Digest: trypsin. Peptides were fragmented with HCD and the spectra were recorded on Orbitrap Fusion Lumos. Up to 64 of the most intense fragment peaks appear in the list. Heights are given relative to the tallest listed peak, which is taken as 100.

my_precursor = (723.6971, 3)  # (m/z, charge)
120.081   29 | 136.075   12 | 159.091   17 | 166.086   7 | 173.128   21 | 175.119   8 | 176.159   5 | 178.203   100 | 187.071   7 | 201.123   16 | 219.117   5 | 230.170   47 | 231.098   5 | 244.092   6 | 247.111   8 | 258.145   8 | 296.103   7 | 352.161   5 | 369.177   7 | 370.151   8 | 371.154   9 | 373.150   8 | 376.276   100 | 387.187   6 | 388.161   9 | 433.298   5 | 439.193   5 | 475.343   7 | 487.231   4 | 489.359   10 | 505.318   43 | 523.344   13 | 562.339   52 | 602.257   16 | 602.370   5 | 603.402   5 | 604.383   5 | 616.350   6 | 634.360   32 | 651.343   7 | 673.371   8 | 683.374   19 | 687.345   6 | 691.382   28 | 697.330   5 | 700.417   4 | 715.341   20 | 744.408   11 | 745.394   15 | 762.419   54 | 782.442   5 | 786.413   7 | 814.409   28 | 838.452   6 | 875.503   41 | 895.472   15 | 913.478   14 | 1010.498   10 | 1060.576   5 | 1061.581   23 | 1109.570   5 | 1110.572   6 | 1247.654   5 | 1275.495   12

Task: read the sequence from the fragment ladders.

Since the precursor at m/z 723.6971 has charge 3+, its neutral mass is 2168.069 Da.

y series (read from the C-terminus; start 19.018, water plus a proton):
y1 376.276: +357.258 = K(+229.16)
y2 505.318: +129.042 = E
y3 562.339: +57.021 = G
y4 691.382: +129.043 = E
y5 838.452: +147.070 = F
y6 895.472: +57.020 = G
y7 1010.498: +115.026 = D
y8 1109.570: +99.072 = V
Subtract the last y ion from the whole peptide (MH+): 1059.51 = an open gap

b series, read from the N-terminus, starting from a proton (1.007):
b 388.161: +387.154 = an open gap
b 487.231: +99.070 = V
b 602.257: +115.026 = D
b 715.341: +113.084 = L/I
b 814.409: +99.068 = V
b 913.478: +99.069 = V

b 913.478 plus y 1109.570 differs from the neutral mass plus two protons by 147.04 = M(+15.99)

Sequence with mass gaps: [387.154 Da]VDLVVM[Oxidation]VDGFEGEK[TMT6plex]. Each L may be isoleucine.

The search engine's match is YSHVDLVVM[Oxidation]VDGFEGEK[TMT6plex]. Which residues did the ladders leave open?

387.154: YSH, 387.154 by calculation
Total: 2168.066 Da calculated, 2168.069 Da from the precursor.

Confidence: very high
Assigned peaks:
376.276  y1
562.339  y3
230.170  whole tag
505.318  y2
120.081  imm F
814.409  b7
691.382  y4
715.341  b6
602.257  b5
895.472  y6
913.478  b8
136.075  imm Y
1010.498  y7
388.161  b3
370.151  b3-H2O
673.371  y4-H2O
247.111  internal-VM[Oxidation]
786.413  a7
187.071  internal-EG
838.452  y5
687.345  a6
1110.572  y8 iso1
439.193  internal-SHVD
1109.570  y8
352.161  internal-HVD
219.117  internal-VM[Oxidation]-CO
697.330  b6-H2O
487.231  b4